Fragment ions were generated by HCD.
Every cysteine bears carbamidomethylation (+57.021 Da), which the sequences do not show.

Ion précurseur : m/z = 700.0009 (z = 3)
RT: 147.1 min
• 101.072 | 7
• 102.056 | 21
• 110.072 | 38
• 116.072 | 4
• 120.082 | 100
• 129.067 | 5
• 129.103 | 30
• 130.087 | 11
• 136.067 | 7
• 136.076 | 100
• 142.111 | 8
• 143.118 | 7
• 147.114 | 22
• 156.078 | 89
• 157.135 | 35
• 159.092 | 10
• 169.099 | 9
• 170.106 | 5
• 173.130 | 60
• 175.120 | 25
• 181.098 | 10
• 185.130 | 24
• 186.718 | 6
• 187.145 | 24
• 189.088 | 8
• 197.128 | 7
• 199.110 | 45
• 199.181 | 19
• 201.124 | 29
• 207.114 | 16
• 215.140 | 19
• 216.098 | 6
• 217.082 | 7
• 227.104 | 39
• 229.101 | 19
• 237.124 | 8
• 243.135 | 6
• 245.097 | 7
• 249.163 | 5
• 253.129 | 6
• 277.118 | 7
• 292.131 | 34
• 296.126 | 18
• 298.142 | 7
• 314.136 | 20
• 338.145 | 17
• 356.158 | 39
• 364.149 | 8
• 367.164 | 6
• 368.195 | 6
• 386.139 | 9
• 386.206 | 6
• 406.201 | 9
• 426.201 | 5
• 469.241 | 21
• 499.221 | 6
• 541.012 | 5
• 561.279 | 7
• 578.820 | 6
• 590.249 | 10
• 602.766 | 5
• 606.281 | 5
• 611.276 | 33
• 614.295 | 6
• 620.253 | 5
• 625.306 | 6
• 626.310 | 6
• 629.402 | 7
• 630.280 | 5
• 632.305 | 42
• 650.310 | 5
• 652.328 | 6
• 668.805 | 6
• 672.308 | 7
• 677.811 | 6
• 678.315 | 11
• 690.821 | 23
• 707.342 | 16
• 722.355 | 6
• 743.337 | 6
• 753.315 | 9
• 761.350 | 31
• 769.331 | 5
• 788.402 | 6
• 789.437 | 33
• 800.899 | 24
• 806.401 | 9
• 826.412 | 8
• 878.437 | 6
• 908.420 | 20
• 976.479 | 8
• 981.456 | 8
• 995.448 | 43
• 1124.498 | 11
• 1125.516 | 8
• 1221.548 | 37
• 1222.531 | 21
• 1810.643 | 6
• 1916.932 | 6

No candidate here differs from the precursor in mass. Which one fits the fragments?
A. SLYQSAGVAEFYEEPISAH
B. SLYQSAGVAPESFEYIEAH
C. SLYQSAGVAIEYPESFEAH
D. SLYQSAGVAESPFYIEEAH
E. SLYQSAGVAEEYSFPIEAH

B

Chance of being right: 99%
Fragment annotation: 156.078: y1; 356.158: y3; 469.241: y4; 632.305: y5; 761.350: y6; 908.420: y7; 995.448: y8; 1124.498: y9; 1221.548: y10; 611.276: y10^2; 201.124: b2; 650.310: b6; 707.342: b7; 806.401: b8; 338.145: y3-H2O; 614.295: y5-H2O; 743.337: y6-H2O; 788.402: b8-H2O; 173.130: a2; 129.067: AG internal; 169.099: AP internal; 189.088: ES-CO internal; 199.110: PE-CO internal; 215.140: IE-CO internal; 216.098: QS internal; 217.082: ES internal; 227.104: PE internal; 243.135: IE internal; 277.118: FE internal; 292.131: YQ internal; 296.126: PES-H2O internal; 298.142: APE internal; 314.136: PES internal; 364.149: ESF internal; 406.201: EYI internal; 590.249: PESFE internal; 753.315: PESFEY internal; 101.072: imm(Q); 102.056: imm(E); 110.072: imm(H); 120.082: imm(F); 136.076: imm(Y)